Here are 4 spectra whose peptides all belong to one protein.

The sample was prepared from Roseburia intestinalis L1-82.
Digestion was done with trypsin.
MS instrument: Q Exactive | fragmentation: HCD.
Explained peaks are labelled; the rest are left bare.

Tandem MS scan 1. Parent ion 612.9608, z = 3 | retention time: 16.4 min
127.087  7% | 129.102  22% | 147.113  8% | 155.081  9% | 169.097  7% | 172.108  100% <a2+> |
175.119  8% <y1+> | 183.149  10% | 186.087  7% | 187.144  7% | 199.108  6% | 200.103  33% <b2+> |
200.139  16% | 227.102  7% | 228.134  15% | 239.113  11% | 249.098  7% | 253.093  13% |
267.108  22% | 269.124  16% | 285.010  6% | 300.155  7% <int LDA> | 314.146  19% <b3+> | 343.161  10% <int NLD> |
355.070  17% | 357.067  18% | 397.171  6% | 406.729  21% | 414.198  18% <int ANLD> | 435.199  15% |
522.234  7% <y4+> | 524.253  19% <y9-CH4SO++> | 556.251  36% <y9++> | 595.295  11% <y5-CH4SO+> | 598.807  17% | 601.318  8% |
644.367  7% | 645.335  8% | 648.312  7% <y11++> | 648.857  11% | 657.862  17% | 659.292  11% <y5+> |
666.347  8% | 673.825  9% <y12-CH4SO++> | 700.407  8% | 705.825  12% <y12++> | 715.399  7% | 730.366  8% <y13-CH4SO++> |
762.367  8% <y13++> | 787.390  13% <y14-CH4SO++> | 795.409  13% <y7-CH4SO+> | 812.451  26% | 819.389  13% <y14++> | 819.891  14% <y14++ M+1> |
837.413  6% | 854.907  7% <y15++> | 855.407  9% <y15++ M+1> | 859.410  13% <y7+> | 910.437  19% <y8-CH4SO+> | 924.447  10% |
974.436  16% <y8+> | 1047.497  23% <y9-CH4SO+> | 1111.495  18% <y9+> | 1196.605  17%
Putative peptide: (cam)-AANLDAIHDTVHEM(ox)AR
Estimated probability: 0.85

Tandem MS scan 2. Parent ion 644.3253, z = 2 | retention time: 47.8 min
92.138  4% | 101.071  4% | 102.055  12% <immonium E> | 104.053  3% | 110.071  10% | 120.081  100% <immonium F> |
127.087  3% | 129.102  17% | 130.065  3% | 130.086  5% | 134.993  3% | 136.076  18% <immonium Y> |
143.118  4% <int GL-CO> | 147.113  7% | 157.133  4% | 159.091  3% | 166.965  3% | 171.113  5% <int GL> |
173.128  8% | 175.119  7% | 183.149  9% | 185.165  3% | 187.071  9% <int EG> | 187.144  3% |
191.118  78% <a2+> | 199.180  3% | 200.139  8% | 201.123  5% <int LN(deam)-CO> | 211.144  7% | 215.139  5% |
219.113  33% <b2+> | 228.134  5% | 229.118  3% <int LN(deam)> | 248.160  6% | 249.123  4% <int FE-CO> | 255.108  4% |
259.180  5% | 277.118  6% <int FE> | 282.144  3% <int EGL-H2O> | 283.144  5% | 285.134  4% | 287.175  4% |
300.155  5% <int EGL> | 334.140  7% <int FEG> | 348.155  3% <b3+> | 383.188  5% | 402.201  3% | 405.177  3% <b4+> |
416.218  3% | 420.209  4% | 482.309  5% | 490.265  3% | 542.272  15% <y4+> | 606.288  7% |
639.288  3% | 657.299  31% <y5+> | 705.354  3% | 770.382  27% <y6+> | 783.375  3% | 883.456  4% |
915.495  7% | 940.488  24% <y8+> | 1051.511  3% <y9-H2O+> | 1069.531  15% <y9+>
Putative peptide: AFEGLLN(deam)RYFG
Estimated probability: 0.99

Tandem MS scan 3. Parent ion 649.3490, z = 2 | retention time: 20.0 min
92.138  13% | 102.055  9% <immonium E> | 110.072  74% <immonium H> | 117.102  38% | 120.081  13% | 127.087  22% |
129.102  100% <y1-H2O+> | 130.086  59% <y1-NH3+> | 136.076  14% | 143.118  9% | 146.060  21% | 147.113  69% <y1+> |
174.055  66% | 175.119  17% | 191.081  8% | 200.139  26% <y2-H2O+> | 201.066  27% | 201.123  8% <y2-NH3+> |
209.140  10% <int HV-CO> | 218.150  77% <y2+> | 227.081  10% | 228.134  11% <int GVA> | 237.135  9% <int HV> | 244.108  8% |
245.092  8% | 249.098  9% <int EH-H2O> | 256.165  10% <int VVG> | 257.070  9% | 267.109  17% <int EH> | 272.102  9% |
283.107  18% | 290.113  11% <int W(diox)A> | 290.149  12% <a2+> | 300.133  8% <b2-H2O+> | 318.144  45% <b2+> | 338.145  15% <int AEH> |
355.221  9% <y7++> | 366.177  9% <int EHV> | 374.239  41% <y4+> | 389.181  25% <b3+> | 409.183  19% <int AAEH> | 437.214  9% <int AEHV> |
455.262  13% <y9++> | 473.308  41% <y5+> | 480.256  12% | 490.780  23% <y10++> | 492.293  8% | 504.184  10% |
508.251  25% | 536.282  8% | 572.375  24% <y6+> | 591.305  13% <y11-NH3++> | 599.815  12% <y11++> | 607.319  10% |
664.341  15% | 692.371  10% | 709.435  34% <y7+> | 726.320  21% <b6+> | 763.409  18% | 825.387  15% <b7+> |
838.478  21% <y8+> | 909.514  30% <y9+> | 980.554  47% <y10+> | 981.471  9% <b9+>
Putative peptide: VW(diox)AAEHVVGVAK
Estimated probability: 0.90

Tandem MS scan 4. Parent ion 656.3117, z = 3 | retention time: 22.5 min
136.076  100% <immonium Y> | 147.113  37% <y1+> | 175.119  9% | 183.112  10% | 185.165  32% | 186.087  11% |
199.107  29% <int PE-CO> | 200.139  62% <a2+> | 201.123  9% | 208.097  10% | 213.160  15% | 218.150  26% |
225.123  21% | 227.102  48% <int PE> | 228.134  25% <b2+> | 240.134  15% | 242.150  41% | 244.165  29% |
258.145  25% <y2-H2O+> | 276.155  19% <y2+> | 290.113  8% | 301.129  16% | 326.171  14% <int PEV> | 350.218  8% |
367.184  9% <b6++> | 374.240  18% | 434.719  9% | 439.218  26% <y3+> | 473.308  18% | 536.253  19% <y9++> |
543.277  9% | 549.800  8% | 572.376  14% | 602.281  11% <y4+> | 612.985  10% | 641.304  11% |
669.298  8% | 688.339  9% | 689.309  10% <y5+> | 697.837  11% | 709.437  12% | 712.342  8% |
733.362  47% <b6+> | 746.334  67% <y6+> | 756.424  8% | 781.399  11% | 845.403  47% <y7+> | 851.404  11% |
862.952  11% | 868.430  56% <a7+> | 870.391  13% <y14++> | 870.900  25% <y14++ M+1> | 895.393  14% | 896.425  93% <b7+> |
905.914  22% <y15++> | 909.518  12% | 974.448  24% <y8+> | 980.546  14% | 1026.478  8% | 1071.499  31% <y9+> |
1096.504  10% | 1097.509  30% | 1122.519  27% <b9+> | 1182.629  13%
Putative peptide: (cam)-VAYREGYPEVGSYYEK
Estimated probability: 0.85

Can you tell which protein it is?
Reverse rubrerythrin-1 (rbr3A, C7GAM0).

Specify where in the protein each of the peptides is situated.
VWAAEHVVGVAK (40-51), VAYREGYPEVGSYYEK (81-96), AANLDAIHDTVHEMAR (147-162), AFEGLLNRYFG (170-180).

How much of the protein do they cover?
55 of the 180 residues, or 31%.